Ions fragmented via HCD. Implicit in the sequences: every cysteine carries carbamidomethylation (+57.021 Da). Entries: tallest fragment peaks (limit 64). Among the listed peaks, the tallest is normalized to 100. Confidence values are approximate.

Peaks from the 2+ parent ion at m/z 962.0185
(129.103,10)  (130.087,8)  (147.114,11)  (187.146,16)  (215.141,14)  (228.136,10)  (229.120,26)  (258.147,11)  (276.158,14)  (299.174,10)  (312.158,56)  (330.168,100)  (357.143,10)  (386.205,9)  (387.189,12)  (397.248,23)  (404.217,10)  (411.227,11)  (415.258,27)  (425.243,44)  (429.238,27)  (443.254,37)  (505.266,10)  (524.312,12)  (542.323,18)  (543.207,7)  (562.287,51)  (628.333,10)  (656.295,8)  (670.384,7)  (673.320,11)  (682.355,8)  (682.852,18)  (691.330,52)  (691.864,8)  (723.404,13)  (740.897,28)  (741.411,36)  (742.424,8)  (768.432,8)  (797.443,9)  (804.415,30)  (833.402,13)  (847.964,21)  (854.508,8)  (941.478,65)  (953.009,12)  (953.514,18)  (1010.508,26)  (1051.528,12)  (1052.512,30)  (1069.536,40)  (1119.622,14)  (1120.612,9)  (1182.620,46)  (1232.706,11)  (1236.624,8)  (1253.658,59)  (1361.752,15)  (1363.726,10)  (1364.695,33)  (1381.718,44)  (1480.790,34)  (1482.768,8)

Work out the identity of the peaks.
y1: 147.11
y2: 276.16
y3: 404.22
y4: 505.27
y5: 562.29
y6: 691.33
y7: 804.42
y8: 941.48
y9: 1069.54
y10: 1182.62
y11: 1253.66
y12: 1381.72
y13: 1480.79
y13²⁺: 740.90
y14²⁺: 797.44
y15²⁺: 847.96
b2: 229.12
b3: 330.17
b4: 443.25
b5: 542.32
b6: 670.38
b8: 854.51
b10: 1119.62
b11: 1232.71
b12: 1361.75
y1-H2O: 129.10
y1-NH3: 130.09
y2-H2O: 258.15
y3-H2O: 386.21
y3-NH3: 387.19
y6-H2O: 673.32
y9-H2O: 1051.53
y9-NH3: 1052.51
y11-NH3: 1236.62
y12-NH3: 1364.70
y12-H2O²⁺: 682.36
y12-NH3²⁺: 682.85
b3-H2O: 312.16
b4-H2O: 425.24
b5-H2O: 524.31
b7-H2O: 723.40
a4: 415.26
precursor-H2O²⁺: 953.01
precursor-NH3²⁺: 953.51
TI-CO internal: 187.15
TI internal: 215.14
VQ internal: 228.14
VQA internal: 299.17
DTIV internal: 429.24

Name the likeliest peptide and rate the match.
1) LDTIVQAIQHIEGTQEK - high

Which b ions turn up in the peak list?
b2, b3, b4, b5, b6, b8, b10, b11 and b12.